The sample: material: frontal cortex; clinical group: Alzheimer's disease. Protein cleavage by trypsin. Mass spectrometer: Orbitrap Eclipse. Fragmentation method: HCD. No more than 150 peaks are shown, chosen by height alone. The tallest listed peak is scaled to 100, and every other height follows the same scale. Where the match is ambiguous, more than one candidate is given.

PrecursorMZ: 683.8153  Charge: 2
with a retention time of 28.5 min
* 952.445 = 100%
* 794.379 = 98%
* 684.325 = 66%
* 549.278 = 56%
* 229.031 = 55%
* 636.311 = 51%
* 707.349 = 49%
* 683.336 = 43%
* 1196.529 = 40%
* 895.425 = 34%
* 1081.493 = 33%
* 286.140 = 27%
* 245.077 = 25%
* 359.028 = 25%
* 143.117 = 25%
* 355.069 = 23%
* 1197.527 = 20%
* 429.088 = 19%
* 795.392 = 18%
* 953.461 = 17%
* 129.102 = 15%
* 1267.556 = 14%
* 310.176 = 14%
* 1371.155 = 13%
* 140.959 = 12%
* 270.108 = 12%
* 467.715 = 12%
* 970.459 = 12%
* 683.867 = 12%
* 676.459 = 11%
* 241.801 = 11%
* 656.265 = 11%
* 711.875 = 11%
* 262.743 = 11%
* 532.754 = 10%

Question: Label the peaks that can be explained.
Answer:
mz,ion
549.278,y5
636.311,y6
707.349,y7
794.379,y8
895.425,y9
952.445,y10
1081.493,y11
1196.529,y12
1267.556,y13
286.140,b3
143.117,a2
245.077,DE internal
1197.527,y12 M+1

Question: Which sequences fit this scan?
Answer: VADEGTSASPGGYR
Certainty: 0.99
Other possibilities: -

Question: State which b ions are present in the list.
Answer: b3.

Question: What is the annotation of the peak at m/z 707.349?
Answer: m/z 707.349, ion y7, the last 7 residues (ASPGGYR), charge 1+.